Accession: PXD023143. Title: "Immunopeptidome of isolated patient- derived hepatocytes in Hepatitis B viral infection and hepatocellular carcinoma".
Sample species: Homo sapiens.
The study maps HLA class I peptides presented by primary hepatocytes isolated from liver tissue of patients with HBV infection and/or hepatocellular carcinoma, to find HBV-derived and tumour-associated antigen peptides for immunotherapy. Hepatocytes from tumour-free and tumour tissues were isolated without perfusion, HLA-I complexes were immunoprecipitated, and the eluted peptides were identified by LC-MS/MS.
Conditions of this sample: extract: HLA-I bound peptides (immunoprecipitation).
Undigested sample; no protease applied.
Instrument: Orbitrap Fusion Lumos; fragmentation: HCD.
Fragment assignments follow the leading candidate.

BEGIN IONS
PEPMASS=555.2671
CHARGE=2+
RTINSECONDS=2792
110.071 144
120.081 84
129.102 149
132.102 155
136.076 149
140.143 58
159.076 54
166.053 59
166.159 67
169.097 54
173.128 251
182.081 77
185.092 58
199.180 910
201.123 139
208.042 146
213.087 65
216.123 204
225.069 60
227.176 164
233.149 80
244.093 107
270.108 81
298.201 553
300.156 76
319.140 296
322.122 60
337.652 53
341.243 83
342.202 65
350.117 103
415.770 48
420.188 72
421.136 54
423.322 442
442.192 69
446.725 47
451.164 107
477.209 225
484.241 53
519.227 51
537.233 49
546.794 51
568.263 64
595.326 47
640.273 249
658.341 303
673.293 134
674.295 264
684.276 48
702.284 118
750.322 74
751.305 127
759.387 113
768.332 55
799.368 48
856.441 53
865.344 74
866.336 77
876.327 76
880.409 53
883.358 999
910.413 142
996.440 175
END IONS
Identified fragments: [(182.08, "y1 +Y"), (319.14, "y2 +H"), (420.19, "y3 +T"), (477.21, "y4 +G"), (640.27, "y5 +Y"), (768.33, "y6 +Q"), (883.36, "y7 +D"), (996.44, "y8 +I"), (227.18, "b2 +LI"), (342.20, "b3 +D"), (750.32, "y6-H2O"), (751.31, "y6-NH3"), (865.34, "y7-H2O"), (866.34, "y7-NH3"), (199.18, "a2"), (159.08, "internal GT"), (244.09, "internal DQ"), (110.07, "Imm-H"), (136.08, "Imm-Y")]
ID: LIDQYGTHY (secure)
Formula: C51H72N12O16
Matched intensity: 45%
Bonds covered: 8 of 8
Neutral mass: 1108.520 Da
Stretches of unproven order: none